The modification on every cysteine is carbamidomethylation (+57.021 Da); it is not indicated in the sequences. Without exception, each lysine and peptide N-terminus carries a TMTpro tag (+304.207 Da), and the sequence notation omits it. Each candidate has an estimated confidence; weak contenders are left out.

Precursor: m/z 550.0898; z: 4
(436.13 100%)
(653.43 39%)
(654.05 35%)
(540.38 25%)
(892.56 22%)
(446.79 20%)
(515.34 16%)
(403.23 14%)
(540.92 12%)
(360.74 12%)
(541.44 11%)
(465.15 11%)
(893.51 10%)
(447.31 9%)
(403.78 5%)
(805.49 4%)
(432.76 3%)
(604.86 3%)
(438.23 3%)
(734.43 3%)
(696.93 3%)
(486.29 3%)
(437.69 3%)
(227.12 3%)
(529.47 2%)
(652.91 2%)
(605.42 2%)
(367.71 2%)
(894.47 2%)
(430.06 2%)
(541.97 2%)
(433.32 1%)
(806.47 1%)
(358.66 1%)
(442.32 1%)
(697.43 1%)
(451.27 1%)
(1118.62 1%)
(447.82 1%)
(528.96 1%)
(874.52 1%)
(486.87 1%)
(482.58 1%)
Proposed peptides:
- LTTNASPEPVKK 99%
Modifications: only the fixed ones
Elemental formula: C80[13C]21H172N18[15N]6O28
Calculated monoisotopic mass: 2196.3300 Da
Precursor error: +0.1 ppm
Share of listed intensity explained: 66%
Bond coverage: 5 of 11
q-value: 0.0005
Protein: Calcium-binding protein (KY5_3621c, A0A291QAC4)
Location: 176-187
Protein's organism: Streptomyces formicae
Measured neutral mass: 2196.330 Da
Ions assigned:
mz,ion
540.38,y4++
604.86,y5++
653.43,y6++
436.13,y6+++
696.93,y7++
465.15,y7+++
734.43,b4
805.49,b5
403.23,b5++
892.56,b6
446.79,b6++
1118.62,b8
437.69,b6-H2O++
486.29,b7-H2O++
806.47,b5 isotope
893.51,b6 isotope

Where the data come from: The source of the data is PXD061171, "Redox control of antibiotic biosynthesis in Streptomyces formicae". Derived from Streptomyces formicae. Sample conditions: material: whole-cell biomass; medium: SFM agar; time: 5 days growth. Digestion of the proteins employed trypsin. Run on Orbitrap Eclipse, fragmented with CID. Expect fragment mass errors of up to 0.5 m/z.